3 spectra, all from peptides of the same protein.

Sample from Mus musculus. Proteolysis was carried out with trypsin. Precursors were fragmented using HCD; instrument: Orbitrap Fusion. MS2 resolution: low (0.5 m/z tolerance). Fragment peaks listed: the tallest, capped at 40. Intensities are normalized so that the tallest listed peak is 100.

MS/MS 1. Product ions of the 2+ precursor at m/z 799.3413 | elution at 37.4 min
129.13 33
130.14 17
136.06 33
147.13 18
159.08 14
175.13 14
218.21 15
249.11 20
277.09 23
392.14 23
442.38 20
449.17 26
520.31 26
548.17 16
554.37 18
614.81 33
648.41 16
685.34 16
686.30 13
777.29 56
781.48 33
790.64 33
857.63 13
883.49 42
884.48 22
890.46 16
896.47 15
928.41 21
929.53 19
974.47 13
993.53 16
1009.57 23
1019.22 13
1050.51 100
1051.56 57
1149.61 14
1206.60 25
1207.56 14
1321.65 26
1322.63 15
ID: M(ox)EDGVGCLETAEEAK (almost certain)
Ion assignments: y10 (1050.51), y10 13C (1051.56), y7 (777.29), precursor-H2O++ (790.64), y1-H2O (129.13), a5 (520.31), y13 (1321.65), b4 (449.17), y12 (1206.60), b3 (392.14), b2 (277.09), a2 (249.11), y1 (147.13), b5 (548.17), y6 (648.41), y9 (993.53), y8 (890.46), y13 13C (1322.63), y2 (218.21), y12 13C (1207.56), y11 (1149.61)

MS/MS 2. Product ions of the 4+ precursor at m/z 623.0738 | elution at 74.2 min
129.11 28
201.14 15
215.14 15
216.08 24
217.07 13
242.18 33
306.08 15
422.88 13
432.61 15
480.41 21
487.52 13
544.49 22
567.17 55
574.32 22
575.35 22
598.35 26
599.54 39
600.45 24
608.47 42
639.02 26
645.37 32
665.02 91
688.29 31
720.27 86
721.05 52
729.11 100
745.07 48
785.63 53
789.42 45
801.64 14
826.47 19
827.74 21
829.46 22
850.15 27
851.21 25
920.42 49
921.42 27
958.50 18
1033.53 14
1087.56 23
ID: LKSMEAEMIQLQEELAAAERAK (almost certain)
Ion assignments: y13++ (729.11), y12++ (665.02), y14++ (785.63), b8 (920.42), b7 (789.42), y11++ (608.47), b2 (242.18), y6 (645.37), y1-H2O (129.11), b8 13C (921.42), y10 (1087.56), y10++ (544.49), y5 (574.32), y8 (829.46), y9 (958.50), y2-NH3 (201.14), b9 (1033.53)

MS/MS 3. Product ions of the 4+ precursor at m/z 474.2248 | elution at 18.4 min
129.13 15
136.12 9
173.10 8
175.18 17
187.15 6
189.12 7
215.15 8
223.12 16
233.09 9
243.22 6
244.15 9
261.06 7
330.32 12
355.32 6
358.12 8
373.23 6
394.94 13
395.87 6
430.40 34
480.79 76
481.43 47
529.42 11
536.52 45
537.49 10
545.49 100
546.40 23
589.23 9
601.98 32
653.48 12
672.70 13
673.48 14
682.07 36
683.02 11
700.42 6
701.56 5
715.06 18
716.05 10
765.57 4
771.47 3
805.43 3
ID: MEDGVGCLETAEEAKRR (almost certain)
Ion assignments: y9++ or y15+++ (545.49), y8++ (480.79), y9-H2O++ (536.52), y12++ (682.07), y7++ (430.40), y10++ (601.98), y1 (175.18), y11++ (653.48), y5++ (330.32), b6 (589.23), a2 (233.09), b3-H2O or y9-H2O+++ (358.12), b2 (261.06), b2-H2O (243.22), y6-NH3 (771.47), b8 (805.43)

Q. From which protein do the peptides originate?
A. Myosin-9 (Myh9, Q8VDD5).